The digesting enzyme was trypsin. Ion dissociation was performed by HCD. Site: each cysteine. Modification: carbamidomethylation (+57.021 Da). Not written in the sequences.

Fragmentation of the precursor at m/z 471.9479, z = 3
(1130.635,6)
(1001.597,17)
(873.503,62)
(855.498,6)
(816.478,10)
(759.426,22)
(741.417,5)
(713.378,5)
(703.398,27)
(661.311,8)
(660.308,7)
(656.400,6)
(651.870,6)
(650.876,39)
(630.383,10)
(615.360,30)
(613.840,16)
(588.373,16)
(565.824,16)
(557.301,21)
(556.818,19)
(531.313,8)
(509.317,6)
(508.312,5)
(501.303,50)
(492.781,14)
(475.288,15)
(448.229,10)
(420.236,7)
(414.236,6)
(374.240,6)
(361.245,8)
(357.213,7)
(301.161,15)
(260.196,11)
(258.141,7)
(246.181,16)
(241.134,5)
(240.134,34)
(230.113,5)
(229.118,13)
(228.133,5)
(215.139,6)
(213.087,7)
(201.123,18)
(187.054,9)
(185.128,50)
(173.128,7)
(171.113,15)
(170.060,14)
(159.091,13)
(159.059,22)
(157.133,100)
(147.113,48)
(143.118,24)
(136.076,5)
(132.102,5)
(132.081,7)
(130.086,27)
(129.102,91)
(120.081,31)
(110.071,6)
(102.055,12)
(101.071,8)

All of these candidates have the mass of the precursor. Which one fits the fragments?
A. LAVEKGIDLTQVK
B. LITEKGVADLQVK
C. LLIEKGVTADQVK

Answer: A

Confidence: 99%
Peak identities: 101.071 -> imm. Q; 102.055 -> imm. E; 129.102 -> y1-H2O; 130.086 -> y1-NH3; 143.118 -> AV-CO internal; 147.113 -> y1; 157.133 -> a2; 171.113 -> AV internal; 185.128 -> b2; 201.123 -> VE-CO internal; 215.139 -> LT internal; 228.133 -> QV internal; 229.118 -> VE internal; 230.113 -> TQ internal; 246.181 -> y2; 357.213 -> y3-NH3; 374.240 -> y3; 414.236 -> VEKG internal; 475.288 -> y4; 501.303 -> y9^2; 556.818 -> y10-H2O^2; 565.824 -> y10^2; 588.373 -> y5; 615.360 -> y11^2; 650.876 -> y12^2; 703.398 -> y6; 816.478 -> y7; 855.498 -> y8-H2O; 873.503 -> y8; 1001.597 -> y9; 1130.635 -> y10